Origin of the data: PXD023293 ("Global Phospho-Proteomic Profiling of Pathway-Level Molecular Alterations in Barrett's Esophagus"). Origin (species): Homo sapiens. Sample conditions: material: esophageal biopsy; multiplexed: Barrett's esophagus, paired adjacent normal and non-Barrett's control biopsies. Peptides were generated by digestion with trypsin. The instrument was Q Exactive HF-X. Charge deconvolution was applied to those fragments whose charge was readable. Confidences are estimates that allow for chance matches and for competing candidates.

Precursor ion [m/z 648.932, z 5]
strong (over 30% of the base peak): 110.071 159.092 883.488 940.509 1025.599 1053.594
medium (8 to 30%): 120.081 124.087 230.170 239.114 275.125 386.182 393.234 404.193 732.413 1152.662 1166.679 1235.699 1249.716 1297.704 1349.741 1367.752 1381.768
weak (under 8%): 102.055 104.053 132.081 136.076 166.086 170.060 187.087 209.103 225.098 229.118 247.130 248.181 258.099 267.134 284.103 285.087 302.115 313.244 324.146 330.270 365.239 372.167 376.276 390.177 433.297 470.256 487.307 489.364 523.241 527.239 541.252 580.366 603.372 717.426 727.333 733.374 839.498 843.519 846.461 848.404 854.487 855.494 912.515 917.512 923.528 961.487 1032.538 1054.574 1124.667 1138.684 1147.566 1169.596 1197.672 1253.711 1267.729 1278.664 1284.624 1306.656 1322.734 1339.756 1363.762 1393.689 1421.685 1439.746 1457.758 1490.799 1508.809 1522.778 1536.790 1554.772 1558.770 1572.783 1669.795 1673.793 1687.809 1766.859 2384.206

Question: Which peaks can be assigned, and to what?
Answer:
159.092 → immonium W
110.071 → immonium H
1152.662 → b8
1235.699 → b9-H2O
1367.752 → b10
230.170 → cleaved tag
732.413 → b4
386.182 → y3-H2O
393.234 → b1
404.193 → y3
120.081 → immonium F
1349.741 → b10-H2O
1253.711 → b9
104.053 → immonium M
603.372 → b3
1572.783 → y10
1669.795 → y11-H2O
1766.859 → b13-NH3
1554.772 → y10-H2O
1687.809 → y11
733.374 → DMEK[TMT6plex] internal
1124.667 → a8
1439.746 → y9-H2O
541.252 → y4
102.055 → immonium E
166.086 → y1
523.241 → y4-H2O
1339.756 → a10
365.239 → a1
1457.758 → y9
1197.672 → y7
2384.206 → b16-NH3
267.134 → y2
727.333 → y5
136.076 → immonium Y

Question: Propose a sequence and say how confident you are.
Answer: [TMT6plex]-YPIEHGIITNWDDMEK[TMT6plex]IWHHTF
Conf.: almost certain